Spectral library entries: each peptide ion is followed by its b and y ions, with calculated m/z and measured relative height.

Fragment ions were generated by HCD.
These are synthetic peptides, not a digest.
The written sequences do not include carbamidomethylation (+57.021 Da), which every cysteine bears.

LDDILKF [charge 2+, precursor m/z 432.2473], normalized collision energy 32
-----
1) 344.1452 [999] (b3)
2) 166.0863 [829] (y1)
3) 294.1812 [779] (y2)
4) 229.1183 [480] (b2)
5) 750.4033 [460] (y6)
6) 635.3763 [340] (y5)
7) 407.2653 [260] (y3)
8) 457.2293 [220] (b4)
9) 520.3494 [80] (y4)
-----

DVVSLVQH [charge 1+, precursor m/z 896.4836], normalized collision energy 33
-----
1) 156.0768 [999] (y1)
2) 401.2031 [714] (b4)
3) 215.1026 [696] (b2)
4) 314.1711 [606] (b3)
5) 284.1353 [553] (y2)
6) 514.2871 [553] (b5)
7) 583.3198 [339] (y5)
8) 613.3555 [303] (b6)
9) 682.3882 [89] (y6)
10) 741.4141 [36] (b7)
-----

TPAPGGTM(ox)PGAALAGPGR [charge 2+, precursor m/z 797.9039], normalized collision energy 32
-----
1) 663.3351 [999] (y15++)
2) 866.4843 [729] (y10)
3) 199.1077 [190] (b2)
4) 270.1448 [170] (b3)
5) 1325.6631 [160] (y15)
6) 698.8537 [130] (y16++)
7) 386.2146 [100] (y4)
8) 457.2518 [90] (y5)
9) 641.3729 [80] (y7)
10) 1396.7002 [80] (y16)
11) 1013.5197 [70] (y11)
12) 1228.6102 [70] (y14)
13) 570.3358 [60] (y6)
14) 747.3801 [60] (y17++)
15) 769.4315 [50] (y9)
16) 1171.5889 [40] (y13)
17) 329.1932 [30] (y3)
18) 433.7458 [30] (y10++)
19) 712.4100 [30] (y8)
20) 729.3236 [30] (b8)
21) 1114.5674 [30] (y12)
22) 367.1976 [20] (b4)
23) 481.2405 [20] (b6)
24) 175.1190 [10] (y1)
25) 424.2191 [10] (b5)
26) 507.2635 [10] (y11++)
27) 582.2882 [10] (b7)
-----

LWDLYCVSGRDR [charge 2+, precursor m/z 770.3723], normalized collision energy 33
-----
1) 563.2771 [999] (y9++)
2) 415.1976 [470] (b3)
3) 175.1190 [440] (y1)
4) 1365.6256 [200] (b11)
5) 620.7906 [160] (y10++)
6) 300.1707 [150] (b2)
7) 713.8303 [130] (y11++)
8) 506.7351 [70] (y8++)
9) 849.3995 [70] (y7)
10) 528.2817 [60] (b4)
11) 290.1459 [50] (y2)
12) 590.3005 [50] (y5)
13) 1012.4629 [50] (y8)
14) 425.2034 [40] (y7++)
15) 689.3689 [40] (y6)
16) 1240.5739 [40] (y10)
17) 691.3450 [30] (b5)
18) 503.2685 [20] (y4)
19) 851.3756 [20] (b6)
20) 1125.5470 [20] (y9)
21) 1250.5986 [20] (b10)
-----

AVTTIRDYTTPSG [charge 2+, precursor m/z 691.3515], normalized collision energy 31
-----
1) 260.1241 [999] (y3)
2) 1122.5790 [440] (b10)
3) 171.1128 [100] (b2)
4) 1021.5313 [90] (b9)
5) 1211.5902 [90] (y11)
6) 361.1718 [80] (y4)
7) 163.0713 [40] (y2)
8) 896.4108 [40] (y8)
9) 920.4836 [40] (b8)
10) 757.4203 [30] (b7)
11) 1110.5426 [30] (y10)
12) 272.1605 [20] (b3)
13) 642.3933 [20] (b6)
14) 1009.4949 [20] (y9)
-----

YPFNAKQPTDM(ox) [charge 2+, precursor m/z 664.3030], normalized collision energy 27
-----
1) 582.7713 [999] (y10++)
2) 479.1806 [696] (y4)
3) 166.0532 [303] (y1)
4) 581.7800 [303] (b10++)
5) 920.4142 [303] (y8)
6) 1067.4827 [303] (y9)
7) 261.1234 [272] (b2)
8) 281.0802 [242] (y2)
9) 849.4254 [212] (b7)
10) 735.3342 [182] (y6)
11) 806.3713 [182] (y7)
12) 408.1918 [121] (b3)
13) 522.2347 [91] (b4)
14) 593.2719 [91] (b5)
15) 721.3668 [91] (b6)
16) 1162.5527 [91] (b10)
17) 382.1279 [61] (y3)
18) 524.2665 [61] (b9++)
19) 534.2449 [61] (y9++)
20) 1047.5258 [61] (b9)
21) 1164.5354 [61] (y10)
-----

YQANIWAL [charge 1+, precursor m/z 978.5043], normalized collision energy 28
-----
1) 590.2933 [999] (b5)
2) 292.1292 [579] (b2)
3) 477.2092 [559] (b4)
4) 847.4097 [450] (b7)
5) 776.3726 [340] (b6)
6) 363.1663 [280] (b3)
7) 389.2183 [120] (y3)
-----